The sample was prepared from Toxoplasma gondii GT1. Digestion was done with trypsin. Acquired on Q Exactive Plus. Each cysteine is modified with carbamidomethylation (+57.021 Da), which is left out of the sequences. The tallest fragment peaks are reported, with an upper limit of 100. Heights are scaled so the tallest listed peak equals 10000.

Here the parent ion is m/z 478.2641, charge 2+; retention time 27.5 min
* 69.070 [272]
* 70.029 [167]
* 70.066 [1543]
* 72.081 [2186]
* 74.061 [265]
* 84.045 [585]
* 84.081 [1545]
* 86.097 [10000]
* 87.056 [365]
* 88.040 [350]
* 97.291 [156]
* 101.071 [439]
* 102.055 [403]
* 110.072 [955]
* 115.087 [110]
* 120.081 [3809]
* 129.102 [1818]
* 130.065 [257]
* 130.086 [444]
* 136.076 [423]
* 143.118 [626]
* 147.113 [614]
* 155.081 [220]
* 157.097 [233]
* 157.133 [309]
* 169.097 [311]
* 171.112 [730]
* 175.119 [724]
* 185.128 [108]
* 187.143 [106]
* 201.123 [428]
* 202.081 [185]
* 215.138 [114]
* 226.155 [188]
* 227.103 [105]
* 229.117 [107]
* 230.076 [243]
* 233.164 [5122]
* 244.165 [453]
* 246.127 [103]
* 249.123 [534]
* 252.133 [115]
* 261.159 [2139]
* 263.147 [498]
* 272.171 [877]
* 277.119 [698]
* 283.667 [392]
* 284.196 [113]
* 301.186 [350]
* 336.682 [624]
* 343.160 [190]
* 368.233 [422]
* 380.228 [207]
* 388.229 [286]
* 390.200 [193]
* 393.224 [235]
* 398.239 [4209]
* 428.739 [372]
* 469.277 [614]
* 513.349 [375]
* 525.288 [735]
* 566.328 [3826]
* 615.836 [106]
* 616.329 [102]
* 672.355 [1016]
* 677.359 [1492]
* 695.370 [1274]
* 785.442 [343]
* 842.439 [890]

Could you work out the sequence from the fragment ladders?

Neutral mass 954.514 Da (precursor m/z 478.2641, 2+).

y fragments, read from the C-terminus, starting with one water and one proton (19.018):
y1 147.113: +128.095 = K
y2 244.165: +97.052 = P
y3 301.186: +57.021 = G
y4 398.239: +97.053 = P
y5 469.277: +71.038 = A
y6 566.328: +97.051 = P
y7 695.370: +129.042 = E
y8 842.439: +147.069 = F
Delta (MH+ - last y): 113.08 = L/I

Take a proton (1.007) as the start and read the b series from the N-terminus:
b2 261.159: +260.152 = a gap consistent with F + L/I
b3 390.200: +129.041 = E

The matching peptide is IFEPAPGPK; 954.517 Da is its calculated mass. The masses do not tell L from I, so that choice is not read from the ladders.

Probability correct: 0.99
Ions assigned:
| m/z | ion |
|---|---|
| 86.097 | imm. L/I |
| 233.164 | a2 |
| 398.239 | y4 |
| 566.328 | y6 |
| 120.081 | imm. F |
| 261.159 | b2 |
| 129.102 | y1-H2O |
| 84.081 | imm. K-NH3 |
| 70.066 | imm. P |
| 677.359 | y7-H2O |
| 695.370 | y7 |
| 842.439 | y8 |
| 277.119 | internal-FE |
| 147.113 | y1 |
| 469.277 | y5 |
| 84.045 | imm. E-H2O |
| 249.123 | internal-FE-CO |
| 244.165 | y2 |
| 130.086 | y1-NH3 |
| 102.055 | imm. E |
| 283.667 | y6++ |
| 301.186 | y3 |
| 169.097 | internal-PA |
| 155.081 | internal-PG |
| 380.228 | y4-H2O |
| 390.200 | b3 |
| 226.155 | y2-H2O |
| 252.133 | internal-PGP |
| 227.103 | internal-EP |